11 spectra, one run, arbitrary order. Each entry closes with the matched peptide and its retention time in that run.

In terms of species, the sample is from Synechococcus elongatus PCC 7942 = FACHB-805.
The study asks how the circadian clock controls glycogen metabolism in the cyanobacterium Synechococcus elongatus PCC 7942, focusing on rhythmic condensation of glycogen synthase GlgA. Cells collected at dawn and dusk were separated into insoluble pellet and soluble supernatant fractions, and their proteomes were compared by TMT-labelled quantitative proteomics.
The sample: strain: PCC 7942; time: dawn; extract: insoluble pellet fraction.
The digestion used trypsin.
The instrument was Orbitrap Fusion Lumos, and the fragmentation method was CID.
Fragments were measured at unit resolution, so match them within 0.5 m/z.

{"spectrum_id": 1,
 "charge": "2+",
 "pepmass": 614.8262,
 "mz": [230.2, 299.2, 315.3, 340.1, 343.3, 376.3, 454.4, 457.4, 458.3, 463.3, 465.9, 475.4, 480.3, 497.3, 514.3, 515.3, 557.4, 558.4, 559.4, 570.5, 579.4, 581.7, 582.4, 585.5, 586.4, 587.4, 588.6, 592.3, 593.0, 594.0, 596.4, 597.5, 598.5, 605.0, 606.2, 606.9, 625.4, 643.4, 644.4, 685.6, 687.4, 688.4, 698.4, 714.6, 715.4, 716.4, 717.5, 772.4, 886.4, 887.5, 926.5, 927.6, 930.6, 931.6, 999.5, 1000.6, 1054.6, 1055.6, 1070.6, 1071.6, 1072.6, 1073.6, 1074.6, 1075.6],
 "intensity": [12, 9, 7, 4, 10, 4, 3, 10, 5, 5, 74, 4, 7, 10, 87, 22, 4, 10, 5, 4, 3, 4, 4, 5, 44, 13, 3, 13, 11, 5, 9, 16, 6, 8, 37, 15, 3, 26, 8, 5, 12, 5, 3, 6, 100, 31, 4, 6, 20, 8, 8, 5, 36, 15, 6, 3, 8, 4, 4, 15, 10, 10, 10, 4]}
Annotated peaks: 514.3: y4, 643.4: y5, 772.4: y6, 886.4: y7, 343.3: b1, 457.4: b2, 586.4: b3, 715.4: b4, 926.5: b6, 1054.6: b7, 497.3: y4-NH3, 625.4: y5-H2O, 698.4: b4-NH3, 315.3: a1, 558.4: a3, 687.4: a4, 606.2: parent-H2O^2, 515.3: y4+i, 587.4: b3+i, 644.4: y5+i, 716.4: b4+i, 887.5: y7+i, 927.6: b6+i, 1055.6: b7+i
Candidate peptides:
- [TMT6plex]-LNEEPNQR (near certain)
Eluted at 54.5 min

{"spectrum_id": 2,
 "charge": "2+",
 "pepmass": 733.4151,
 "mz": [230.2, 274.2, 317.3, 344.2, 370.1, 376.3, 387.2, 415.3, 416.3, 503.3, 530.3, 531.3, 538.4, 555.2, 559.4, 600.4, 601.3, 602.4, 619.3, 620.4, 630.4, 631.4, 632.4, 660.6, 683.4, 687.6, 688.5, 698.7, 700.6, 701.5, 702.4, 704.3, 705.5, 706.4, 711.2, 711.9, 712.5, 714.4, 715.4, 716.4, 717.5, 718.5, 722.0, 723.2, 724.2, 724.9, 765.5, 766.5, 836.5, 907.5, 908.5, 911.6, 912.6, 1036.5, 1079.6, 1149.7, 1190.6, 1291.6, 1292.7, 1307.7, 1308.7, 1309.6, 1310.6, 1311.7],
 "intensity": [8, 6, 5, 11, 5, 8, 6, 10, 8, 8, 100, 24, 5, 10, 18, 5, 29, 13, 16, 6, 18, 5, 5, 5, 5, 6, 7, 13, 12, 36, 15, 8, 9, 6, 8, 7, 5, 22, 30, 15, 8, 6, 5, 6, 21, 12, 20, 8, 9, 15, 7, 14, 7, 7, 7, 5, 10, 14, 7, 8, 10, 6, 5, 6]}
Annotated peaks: 387.2: y3, 555.2: y5, 765.5: y7, 836.5: y8, 907.5: y9, 1036.5: y10, 1149.7: y11, 317.3: b1, 559.4: b3, 630.4: b4, 701.5: b5, 911.6: b7, 1079.6: b9, 1291.6: b11, 370.1: y3-NH3, 538.4: y5-NH3, 683.4: b5-H2O, 631.4: b4+i, 702.4: b5+i, 766.5: y7+i, 908.5: y9+i, 912.6: b7+i, 1292.7: b11+i
Candidate peptides:
- [TMT6plex]-SLEAAPLPAPDR (near certain)
Eluted at 65.0 min

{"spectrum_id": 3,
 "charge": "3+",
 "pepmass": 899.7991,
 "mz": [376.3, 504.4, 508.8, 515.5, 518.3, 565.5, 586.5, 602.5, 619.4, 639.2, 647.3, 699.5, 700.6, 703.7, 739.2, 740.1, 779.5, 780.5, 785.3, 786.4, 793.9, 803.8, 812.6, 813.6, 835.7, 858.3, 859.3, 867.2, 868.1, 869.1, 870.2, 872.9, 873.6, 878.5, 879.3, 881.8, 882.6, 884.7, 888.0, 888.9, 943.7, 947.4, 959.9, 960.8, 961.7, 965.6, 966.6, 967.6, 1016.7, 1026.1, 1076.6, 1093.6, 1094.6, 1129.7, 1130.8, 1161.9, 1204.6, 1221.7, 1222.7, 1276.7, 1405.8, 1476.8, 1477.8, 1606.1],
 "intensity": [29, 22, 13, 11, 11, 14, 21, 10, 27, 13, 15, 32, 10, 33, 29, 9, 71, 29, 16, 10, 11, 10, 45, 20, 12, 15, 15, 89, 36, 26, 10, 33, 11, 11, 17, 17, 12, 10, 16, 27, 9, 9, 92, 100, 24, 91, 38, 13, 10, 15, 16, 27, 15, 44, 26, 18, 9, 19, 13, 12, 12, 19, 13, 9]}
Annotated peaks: 376.3: y1, 504.4: y2, 619.4: y3, 779.5: y4, 965.6: y5, 1093.6: y6, 1221.7: y7, 785.3: y10^2, 943.7: y13^2, 515.5: b3, 586.5: b4, 699.5: b5, 812.6: b6, 1016.7: b8, 1129.7: b9, 565.5: b9^2, 1276.7: b10, 639.2: b10^2, 1405.8: b11, 703.7: b11^2, 1476.8: b12, 739.2: b12^2, 867.2: b14^2, 959.9: b15^2, 1161.9: b18^2, 1076.6: y6-NH3, 1204.6: y7-NH3, 700.6: b5+i, 780.5: y4+i, 813.6: b6+i, 966.6: y5+i, 1094.6: y6+i, 1130.8: b9+i, 1222.7: y7+i, 1477.8: b12+i
Candidate peptides:
- [TMT6plex]-ATLALLM[Oxidation]GLM[Oxidation]EAQQWC[Carbamidomethyl]DQK[TMT6plex] (near certain)
Eluted at 94.0 min

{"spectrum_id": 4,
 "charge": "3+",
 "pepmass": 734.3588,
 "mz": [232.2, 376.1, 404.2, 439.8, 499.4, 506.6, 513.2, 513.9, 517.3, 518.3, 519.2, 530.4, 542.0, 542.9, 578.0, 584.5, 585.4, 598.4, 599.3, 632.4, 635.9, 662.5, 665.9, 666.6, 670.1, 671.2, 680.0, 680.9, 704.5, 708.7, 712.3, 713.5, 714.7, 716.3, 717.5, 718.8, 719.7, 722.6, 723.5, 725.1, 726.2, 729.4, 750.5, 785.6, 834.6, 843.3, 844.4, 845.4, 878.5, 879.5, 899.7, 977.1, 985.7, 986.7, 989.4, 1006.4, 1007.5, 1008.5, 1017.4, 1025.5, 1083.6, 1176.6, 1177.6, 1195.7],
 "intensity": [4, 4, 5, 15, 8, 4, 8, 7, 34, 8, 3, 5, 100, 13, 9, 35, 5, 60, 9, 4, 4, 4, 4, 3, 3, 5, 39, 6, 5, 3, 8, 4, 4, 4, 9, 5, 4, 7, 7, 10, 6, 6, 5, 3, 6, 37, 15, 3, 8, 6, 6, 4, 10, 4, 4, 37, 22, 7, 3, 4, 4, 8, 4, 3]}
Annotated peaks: 232.2: y2, 404.2: y4, 517.3: y5, 632.4: y6, 729.4: y7, 1006.4: y9, 1176.6: y11, 662.5: y12^2, 530.4: b2, 750.5: b4, 878.5: b5, 439.8: b5^2, 1025.5: b6, 513.2: b6^2, 542.0: b7^2, 1195.7: b8, 598.4: b8^2, 680.0: b9^2, 785.6: b11^2, 985.7: b15^2, 712.3: y7-NH3, 989.4: y9-NH3, 717.5: y13-H2O^2, 843.3: y8 or b12^2, 518.3: y5+i, 879.5: b5+i
Candidate peptides:
- [TMT6plex]-YHGYQFGIYNPDLGDGR (near certain)
Eluted at 72.9 min

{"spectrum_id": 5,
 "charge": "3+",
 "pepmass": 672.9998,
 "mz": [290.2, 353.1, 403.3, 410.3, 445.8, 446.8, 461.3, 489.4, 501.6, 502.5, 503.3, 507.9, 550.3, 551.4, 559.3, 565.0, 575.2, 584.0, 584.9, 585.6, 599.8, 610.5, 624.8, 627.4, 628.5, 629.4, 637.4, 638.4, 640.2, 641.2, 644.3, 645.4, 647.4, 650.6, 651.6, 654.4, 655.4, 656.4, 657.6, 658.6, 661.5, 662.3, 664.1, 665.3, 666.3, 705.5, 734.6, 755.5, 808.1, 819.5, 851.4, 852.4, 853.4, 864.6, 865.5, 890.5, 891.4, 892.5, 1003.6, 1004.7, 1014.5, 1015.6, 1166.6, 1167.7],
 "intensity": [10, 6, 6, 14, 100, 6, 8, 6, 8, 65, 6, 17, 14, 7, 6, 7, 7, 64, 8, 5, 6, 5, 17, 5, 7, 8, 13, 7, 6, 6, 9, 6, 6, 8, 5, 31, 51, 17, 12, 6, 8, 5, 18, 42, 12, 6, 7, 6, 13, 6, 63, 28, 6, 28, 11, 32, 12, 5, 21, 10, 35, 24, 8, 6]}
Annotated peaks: 290.2: y2, 403.3: y3, 550.3: y4, 665.3: y5, 851.4: y6, 1014.5: y7, 507.9: y7^2, 599.8: y9^2, 461.3: b2, 705.5: b4, 819.5: b5, 410.3: b5^2, 890.5: b6, 445.8: b6^2, 1003.6: b7, 502.5: b7^2, 1166.6: b8, 584.0: b8^2, 734.6: b10^2, 808.1: b11^2, 864.6: b12^2, 647.4: y5-H2O, 551.4: y4+i, 666.3: y5+i, 852.4: y6+i, 891.4: b6+i, 1004.7: b7+i, 1015.6: y7+i, 1167.7: b8+i
Candidate peptides:
- [TMT6plex]-AC[Carbamidomethyl]PFNALYWDFLDR (near certain)
Eluted at 97.0 min

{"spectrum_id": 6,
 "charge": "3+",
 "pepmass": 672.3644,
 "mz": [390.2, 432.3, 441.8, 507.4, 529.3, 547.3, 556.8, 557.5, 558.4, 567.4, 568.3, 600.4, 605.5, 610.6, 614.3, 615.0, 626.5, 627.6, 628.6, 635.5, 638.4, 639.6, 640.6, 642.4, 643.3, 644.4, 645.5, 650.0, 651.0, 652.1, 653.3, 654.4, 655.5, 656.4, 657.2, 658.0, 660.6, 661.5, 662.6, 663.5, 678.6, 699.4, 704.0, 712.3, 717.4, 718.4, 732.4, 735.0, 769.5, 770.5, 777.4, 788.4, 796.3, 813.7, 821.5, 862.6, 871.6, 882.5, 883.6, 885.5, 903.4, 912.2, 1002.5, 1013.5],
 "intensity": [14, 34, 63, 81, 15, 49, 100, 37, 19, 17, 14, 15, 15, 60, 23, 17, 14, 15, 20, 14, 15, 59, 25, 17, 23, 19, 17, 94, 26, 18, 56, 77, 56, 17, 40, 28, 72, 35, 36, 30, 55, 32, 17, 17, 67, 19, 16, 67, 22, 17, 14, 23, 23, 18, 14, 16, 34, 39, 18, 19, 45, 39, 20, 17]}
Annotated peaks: 432.3: y4, 547.3: y5, 717.4: y7, 788.4: y8, 903.4: y9, 1002.5: y10, 567.4: y11^2, 769.5: b7, 882.5: b8, 1013.5: b9, 507.4: b9^2, 556.8: b10^2, 614.3: b11^2, 650.0: b12^2, 678.6: b13^2, 735.0: b14^2, 871.6: b17^2, 529.3: y5-H2O, 642.4: y6-H2O, 605.5: b11-H2O^2, 862.6: b17-H2O^2, 912.2: b18-H2O^2, 643.3: y6-NH3 or y13-H2O^2, 718.4: y7+i, 883.6: b8+i
Candidate peptides:
- [TMT6plex]-SAGPLGGLMVDAGLDGTVR (near certain)
Eluted at 85.6 min

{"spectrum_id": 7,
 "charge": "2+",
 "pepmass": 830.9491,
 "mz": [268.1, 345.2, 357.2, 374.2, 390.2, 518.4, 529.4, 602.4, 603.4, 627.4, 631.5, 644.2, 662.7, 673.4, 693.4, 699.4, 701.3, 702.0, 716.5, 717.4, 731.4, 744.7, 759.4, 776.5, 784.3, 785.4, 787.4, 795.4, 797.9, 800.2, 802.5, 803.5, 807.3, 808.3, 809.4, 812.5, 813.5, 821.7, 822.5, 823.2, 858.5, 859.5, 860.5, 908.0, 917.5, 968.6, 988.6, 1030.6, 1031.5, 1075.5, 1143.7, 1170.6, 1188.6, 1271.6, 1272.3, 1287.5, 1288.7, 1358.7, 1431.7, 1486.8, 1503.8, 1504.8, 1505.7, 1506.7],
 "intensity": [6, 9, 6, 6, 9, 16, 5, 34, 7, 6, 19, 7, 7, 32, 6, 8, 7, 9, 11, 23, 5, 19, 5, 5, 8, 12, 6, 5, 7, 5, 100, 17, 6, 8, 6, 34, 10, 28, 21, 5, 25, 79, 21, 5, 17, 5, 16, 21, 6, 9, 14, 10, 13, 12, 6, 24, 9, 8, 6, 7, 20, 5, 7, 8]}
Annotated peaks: 374.2: y3, 673.4: y6, 802.5: y7, 917.5: y8, 1030.6: y9, 1143.7: y10, 1271.6: y11, 390.2: b1, 518.4: b2, 631.5: b3, 744.7: b4, 859.5: b5, 988.6: b6, 1075.5: b7, 1188.6: b8, 1287.5: b9, 1358.7: b10, 1486.8: b11, 357.2: y3-NH3, 785.4: y7-NH3, 627.4: y11-H2O^2, 1170.6: b8-H2O, 716.5: a4, 821.7: parent-H2O^2, 803.5: y7+i, 860.5: b5+i, 1031.5: y9+i, 1288.7: b9+i
Candidate peptides:
- [TMT6plex]-C[Carbamidomethyl]QLLDESLVAQR (near certain)
Eluted at 72.2 min

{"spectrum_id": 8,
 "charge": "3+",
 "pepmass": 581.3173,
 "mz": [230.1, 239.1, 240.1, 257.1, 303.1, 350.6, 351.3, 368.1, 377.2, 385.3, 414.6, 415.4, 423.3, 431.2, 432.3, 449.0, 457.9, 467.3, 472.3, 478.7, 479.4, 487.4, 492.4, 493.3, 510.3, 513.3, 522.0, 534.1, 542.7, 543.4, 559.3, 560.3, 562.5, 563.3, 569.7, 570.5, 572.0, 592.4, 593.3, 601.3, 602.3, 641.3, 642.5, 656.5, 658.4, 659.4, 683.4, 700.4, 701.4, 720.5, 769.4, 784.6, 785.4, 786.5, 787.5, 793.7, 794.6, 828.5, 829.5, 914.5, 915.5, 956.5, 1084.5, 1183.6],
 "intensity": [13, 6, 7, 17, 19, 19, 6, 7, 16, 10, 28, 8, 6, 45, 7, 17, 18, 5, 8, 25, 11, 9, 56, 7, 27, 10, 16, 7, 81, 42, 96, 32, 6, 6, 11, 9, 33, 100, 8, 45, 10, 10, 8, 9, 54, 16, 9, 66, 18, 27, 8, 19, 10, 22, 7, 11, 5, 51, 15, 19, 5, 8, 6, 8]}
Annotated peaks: 303.1: y2, 431.2: y3, 559.3: y4, 658.4: y5, 786.5: y6, 914.5: y7, 457.9: y7^2, 522.0: y8^2, 472.3: b2, 601.3: b3, 828.5: b5, 956.5: b6, 478.7: b6^2, 1084.5: b7, 542.7: b7^2, 1183.6: b8, 592.4: b8^2, 656.5: b9^2, 720.5: b10^2, 784.6: b11^2, 641.3: y5-NH3, 769.4: y6-NH3, 700.4: b4 or y11^2, 432.3: y3+i, 560.3: y4+i, 602.3: b3+i, 659.4: y5+i, 787.5: y6+i, 829.5: b5+i, 915.5: y7+i
Candidate peptides:
- [TMT6plex]-LEEVQQQVQQQR (near certain)
Eluted at 63.6 min

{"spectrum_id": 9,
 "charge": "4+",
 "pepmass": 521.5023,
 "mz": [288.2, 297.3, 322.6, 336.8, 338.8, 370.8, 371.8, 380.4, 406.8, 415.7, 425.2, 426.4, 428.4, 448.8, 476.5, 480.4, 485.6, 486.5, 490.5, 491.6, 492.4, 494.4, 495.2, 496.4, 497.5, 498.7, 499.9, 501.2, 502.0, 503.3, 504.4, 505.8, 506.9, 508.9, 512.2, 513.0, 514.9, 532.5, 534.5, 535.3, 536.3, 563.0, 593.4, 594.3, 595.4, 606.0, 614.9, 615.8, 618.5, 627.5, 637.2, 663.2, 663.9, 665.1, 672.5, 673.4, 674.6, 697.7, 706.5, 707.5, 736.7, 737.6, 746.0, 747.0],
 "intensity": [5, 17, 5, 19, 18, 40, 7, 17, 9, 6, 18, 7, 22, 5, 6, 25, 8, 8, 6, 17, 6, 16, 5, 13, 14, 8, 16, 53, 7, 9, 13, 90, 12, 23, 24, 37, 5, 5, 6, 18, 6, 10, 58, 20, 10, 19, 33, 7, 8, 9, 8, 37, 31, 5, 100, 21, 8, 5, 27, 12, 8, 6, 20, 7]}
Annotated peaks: 288.2: y2, 425.2: y3, 496.4: y4, 593.4: y5, 370.8: y6^2, 428.4: y7^2, 563.0: y10^2, 627.5: y11^2, 663.2: y12^2, 706.5: y13^2, 535.3: b3, 336.8: b4^2, 380.4: b5^2, 480.4: b7^2, 508.9: b8^2, 614.9: b10^2, 746.0: b12^2, 499.9: b8-H2O^2, 606.0: b10-H2O^2, 672.5: b11^2 or b4, 426.4: y3+i, 536.3: b3+i, 594.3: y5+i
Candidate peptides:
- [TMT6plex]-AYAHSAEGPDDM[Oxidation]PAHIR (near certain)
Eluted at 54.2 min

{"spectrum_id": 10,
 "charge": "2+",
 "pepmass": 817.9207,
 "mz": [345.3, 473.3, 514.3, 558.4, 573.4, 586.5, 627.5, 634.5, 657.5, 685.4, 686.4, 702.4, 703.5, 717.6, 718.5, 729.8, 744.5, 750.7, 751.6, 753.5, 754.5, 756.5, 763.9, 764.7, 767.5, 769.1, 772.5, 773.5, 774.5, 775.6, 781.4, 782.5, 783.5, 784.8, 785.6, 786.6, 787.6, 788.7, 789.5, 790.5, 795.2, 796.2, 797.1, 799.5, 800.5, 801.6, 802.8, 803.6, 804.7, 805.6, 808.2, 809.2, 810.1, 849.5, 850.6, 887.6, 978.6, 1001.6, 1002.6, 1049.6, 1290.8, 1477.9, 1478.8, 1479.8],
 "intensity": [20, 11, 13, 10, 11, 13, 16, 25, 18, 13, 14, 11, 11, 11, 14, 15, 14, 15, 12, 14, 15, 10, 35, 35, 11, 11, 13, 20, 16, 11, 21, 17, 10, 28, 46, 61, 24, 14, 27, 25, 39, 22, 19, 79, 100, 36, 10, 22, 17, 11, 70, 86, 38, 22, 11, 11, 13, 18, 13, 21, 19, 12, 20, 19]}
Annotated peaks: 634.5: y6, 849.5: y8, 978.6: y9, 1049.6: y10, 1290.8: y12, 345.3: b1, 473.3: b2, 586.5: b3, 657.5: b4, 786.6: b5, 887.6: b6, 1001.6: b7, 558.4: a3, 809.2: parent-H2O^2, 787.6: b5+i, 850.6: y8+i, 1002.6: b7+i
Candidate peptides:
- [TMT6plex]-DQLAETNPAGAYR (near certain)
Eluted at 61.2 min

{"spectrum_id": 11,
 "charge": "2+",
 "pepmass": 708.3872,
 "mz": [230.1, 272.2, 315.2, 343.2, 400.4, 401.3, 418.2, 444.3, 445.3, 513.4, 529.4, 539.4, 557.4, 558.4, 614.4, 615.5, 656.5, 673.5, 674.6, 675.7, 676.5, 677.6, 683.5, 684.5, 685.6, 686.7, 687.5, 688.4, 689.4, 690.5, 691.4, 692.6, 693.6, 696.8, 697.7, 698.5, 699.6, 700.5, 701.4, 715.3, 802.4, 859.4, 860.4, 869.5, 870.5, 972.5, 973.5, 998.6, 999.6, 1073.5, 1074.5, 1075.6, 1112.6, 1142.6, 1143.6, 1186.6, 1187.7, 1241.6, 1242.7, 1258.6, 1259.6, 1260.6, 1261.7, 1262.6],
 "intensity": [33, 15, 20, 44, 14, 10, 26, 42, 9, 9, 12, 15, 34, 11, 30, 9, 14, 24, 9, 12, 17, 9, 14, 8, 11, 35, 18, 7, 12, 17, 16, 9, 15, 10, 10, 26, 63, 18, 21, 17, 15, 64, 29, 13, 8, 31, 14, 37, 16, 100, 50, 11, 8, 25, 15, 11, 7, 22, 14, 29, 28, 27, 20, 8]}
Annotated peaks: 418.2: y3, 715.3: y6, 802.4: y7, 859.4: y8, 972.5: y9, 1073.5: y10, 343.2: b1, 444.3: b2, 557.4: b3, 614.4: b4, 701.4: b5, 869.5: b7, 998.6: b8, 1112.6: b9, 1241.6: b10, 539.4: b3-H2O, 683.5: b5-H2O, 315.2: a1, 529.4: a3, 673.5: a5, 699.6: parent-H2O^2, 445.3: b2+i, 558.4: b3+i, 615.5: b4+i, 684.5: b5-H2O+i, 860.4: y8+i, 870.5: b7+i, 973.5: y9+i, 999.6: b8+i, 1074.5: y10+i, 1242.7: b10+i
Candidate peptides:
- [TMT6plex]-ITIGSPAENER (near certain)
Eluted at 63.2 min